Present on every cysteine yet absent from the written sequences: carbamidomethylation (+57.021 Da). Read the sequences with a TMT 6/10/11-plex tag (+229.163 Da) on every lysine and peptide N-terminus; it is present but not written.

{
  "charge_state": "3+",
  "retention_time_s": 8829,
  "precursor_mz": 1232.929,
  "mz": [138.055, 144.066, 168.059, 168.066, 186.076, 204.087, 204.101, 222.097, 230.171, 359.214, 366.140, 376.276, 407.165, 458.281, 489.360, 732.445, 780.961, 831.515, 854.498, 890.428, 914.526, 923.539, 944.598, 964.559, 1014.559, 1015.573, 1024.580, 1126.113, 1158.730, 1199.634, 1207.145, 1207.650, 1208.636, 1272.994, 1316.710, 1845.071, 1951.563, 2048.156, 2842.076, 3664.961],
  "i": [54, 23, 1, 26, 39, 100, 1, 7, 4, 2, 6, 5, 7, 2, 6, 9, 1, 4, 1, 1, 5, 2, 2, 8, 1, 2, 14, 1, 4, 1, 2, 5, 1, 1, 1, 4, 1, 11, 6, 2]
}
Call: EVNDTLLVNELK with an N-glycan of about 1851 Da, composition not settled, taking the precursor as the M+1 isotope peak
Confidence in the match: probable
Next best: n/a
Observed mass: 3695.765 Da
Interpreted peaks: ox HexNAc = 204.087; ox HexNAc fragment = 138.055; ox HexNAc-H2O = 186.076; ox HexNAc-2H2O = 168.066; ox HexNAc fragment = 144.066; Y1²⁺ = 1024.580; Y1 = 2048.156; y4 = 732.445; y2 = 489.360; ox HexHexNAc = 366.140; y1 = 376.276; Y3²⁺ iso1 = 1207.650; Y0 = 1845.071; whole tag = 230.171; y5 = 831.515; y8 = 1158.730; y6 = 944.598; b2 = 458.281; Y3²⁺ = 1207.145; b1 = 359.214; Y2²⁺ = 1126.113; b7 = 1014.559

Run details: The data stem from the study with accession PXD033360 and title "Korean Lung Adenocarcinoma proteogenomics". The sample material stems from Homo sapiens. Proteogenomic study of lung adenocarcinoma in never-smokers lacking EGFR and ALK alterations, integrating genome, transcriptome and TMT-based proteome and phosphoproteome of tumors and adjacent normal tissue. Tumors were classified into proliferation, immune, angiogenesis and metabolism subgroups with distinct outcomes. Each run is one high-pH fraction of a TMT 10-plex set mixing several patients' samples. Recorded for this sample: material: lung tissue; clinical group: never-smoker lung adenocarcinoma without EGFR or ALK alteration; extract: tryptic peptides, high-pH reversed-phase fraction, global proteome; fraction: 3. The sample was digested using trypsin. Fragmentation was carried out by HCD, with Q Exactive as the instrument.